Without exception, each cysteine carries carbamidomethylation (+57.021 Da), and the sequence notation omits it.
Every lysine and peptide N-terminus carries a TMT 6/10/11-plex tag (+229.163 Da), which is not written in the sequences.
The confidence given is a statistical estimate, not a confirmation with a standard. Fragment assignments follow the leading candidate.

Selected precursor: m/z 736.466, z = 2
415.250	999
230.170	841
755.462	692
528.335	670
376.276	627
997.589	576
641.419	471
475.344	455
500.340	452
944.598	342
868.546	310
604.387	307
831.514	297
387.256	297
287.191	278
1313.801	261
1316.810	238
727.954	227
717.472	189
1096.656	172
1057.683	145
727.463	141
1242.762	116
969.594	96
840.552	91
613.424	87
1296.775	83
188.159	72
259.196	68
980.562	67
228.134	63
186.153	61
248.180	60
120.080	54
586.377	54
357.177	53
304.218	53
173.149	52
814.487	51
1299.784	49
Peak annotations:
m/z 228.134: int(LN)
m/z 230.170: tag ion
m/z 259.196: a1
m/z 287.191: b1
m/z 357.177: int(NLE)
m/z 376.276: y1
m/z 387.256: a2
m/z 415.250: b2
m/z 475.344: y2
m/z 500.340: a3
m/z 528.335: b3
m/z 586.377: y3-H2O
m/z 604.387: y3
m/z 613.424: a4
m/z 641.419: b4
m/z 717.472: y4
m/z 727.463: p-H2O++
m/z 727.954: p-NH3++
m/z 755.462: b5
m/z 814.487: y5-NH3
m/z 831.514: y5
m/z 840.552: a6
m/z 868.546: b6
m/z 944.598: y6
m/z 969.594: a7
m/z 980.562: b7-NH3
m/z 997.589: b7
m/z 1057.683: y7
m/z 1096.656: b8
Assignment: GQILNLEVK 99%
Modifications: only the fixed ones; Calculated monoisotopic mass: 1470.9176 Da; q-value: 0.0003; Neutral mass: 1470.917 Da; Order not shown by the fragments: none

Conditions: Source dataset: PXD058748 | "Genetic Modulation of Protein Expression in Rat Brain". The sample is from Rattus norvegicus. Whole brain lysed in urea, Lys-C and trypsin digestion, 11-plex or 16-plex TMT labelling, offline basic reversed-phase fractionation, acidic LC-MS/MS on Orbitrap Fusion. Sample details: material: whole brain. Digest: trypsin. Instrument: Orbitrap Fusion; fragmentation: HCD.